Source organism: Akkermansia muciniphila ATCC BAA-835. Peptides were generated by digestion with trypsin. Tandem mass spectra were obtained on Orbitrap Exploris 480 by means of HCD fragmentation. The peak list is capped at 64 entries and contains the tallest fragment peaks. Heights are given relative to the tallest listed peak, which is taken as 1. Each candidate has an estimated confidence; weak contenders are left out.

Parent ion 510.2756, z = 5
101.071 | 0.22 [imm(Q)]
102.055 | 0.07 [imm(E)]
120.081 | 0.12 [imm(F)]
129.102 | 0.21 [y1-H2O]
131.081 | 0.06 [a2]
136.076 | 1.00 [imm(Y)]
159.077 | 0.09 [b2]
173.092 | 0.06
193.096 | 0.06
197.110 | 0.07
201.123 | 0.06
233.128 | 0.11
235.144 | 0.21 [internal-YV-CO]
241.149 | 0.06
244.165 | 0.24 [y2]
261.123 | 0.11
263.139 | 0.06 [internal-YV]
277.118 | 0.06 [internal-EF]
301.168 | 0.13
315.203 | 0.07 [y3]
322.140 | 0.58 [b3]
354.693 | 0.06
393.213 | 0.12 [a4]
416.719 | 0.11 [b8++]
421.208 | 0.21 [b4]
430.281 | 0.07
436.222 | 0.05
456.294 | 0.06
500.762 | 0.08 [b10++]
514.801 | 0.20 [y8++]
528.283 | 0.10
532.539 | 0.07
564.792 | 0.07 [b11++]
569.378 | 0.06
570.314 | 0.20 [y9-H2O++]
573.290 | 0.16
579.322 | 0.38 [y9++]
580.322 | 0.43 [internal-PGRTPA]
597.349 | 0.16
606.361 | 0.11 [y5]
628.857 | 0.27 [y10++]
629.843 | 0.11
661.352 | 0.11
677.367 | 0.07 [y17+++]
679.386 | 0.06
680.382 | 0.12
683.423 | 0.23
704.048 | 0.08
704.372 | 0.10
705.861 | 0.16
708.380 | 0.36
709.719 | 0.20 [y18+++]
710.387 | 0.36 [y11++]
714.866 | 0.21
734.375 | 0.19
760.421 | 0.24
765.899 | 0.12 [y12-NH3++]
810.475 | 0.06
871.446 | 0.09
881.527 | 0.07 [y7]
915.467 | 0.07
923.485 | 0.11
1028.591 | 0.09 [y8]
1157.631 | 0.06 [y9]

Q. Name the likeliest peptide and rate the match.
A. TGYVPGRTPAQYVEFFKKYAPK - 0.99

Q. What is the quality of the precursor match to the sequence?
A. The error is +3.7 ppm relative to the theoretical m/z of 510.2737.

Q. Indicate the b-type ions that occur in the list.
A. b2, b3, b4, b8, b10 and b11.

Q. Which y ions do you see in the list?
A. y2, y3, y5, y7, y8, y9, y10, y11, y17 and y18.